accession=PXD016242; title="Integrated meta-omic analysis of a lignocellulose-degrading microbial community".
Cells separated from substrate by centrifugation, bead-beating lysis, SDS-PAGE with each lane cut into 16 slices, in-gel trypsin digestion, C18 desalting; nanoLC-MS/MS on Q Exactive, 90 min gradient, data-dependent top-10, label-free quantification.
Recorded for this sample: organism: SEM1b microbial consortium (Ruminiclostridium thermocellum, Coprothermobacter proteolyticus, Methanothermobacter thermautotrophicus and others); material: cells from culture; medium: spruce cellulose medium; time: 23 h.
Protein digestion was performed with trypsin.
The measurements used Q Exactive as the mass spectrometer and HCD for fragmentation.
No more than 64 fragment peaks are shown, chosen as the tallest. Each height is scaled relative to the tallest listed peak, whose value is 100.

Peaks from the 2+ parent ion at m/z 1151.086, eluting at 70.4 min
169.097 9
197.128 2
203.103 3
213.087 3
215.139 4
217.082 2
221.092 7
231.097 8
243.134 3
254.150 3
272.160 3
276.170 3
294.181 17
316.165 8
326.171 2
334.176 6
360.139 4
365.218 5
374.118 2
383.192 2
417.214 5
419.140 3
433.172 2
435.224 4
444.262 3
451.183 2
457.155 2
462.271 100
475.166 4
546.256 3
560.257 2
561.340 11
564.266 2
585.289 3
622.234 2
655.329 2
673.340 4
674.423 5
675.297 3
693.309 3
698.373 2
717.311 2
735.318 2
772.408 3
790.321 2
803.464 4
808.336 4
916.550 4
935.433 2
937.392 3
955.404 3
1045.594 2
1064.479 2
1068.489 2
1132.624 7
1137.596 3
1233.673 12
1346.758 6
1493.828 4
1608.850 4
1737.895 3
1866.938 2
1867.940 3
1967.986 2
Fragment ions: 169.10 is internal-PA, 197.13 is internal-VP, 203.10 is internal-TE-CO, 213.09 is internal-TE-H2O, 215.14 is internal-IT, 217.08 is internal-SE, 221.09 is b(2)+, 231.10 is internal-TE, 243.13 is internal-EL, 254.15 is internal-GIT-H2O, 272.16 is internal-GIT, 276.17 is y(2)-H2O+, 294.18 is y(2)+, 316.17 is b(3)-H2O+, 334.18 is b(3)+, 360.14 is internal-TEE, 365.22 is y(3)+, 374.12 is internal-EED, 417.21 is b(4)-H2O+, 435.22 is b(4)+, 444.26 is y(4)-H2O+, 462.27 is y(4)+, 475.17 is internal-TEED, 546.26 is b(5)-H2O+, 561.34 is y(5)+, 564.27 is b(5)+, 674.42 is y(6)+, 675.30 is b(6)-H2O+, 693.31 is b(6)+, 790.32 is b(7)-H2O+, 803.46 is y(7)+, 808.34 is b(7)+, 916.55 is y(8)+, 937.39 is b(8)-H2O+, 955.40 is b(8)+, 1045.59 is y(9)+, 1068.49 is b(9)+, 1132.62 is y(10)+, 1233.67 is y(11)+, 1346.76 is y(12)+, 1493.83 is y(13)+, 1608.85 is y(14)+, 1737.90 is y(15)+, 1866.94 is y(16)+, 1867.94 is y(16)+ 13C, 1967.99 is y(17)+
Sequence: YGITEEDFLTSELELVPAFK (99%)
Chemical formula: C107H161N21O35 | Theoretical neutral mass: 2300.1464 Da | Protein's organism: Thermoclostridium stercorarium | Stretches of unproven order: Y1-G2, F19-K20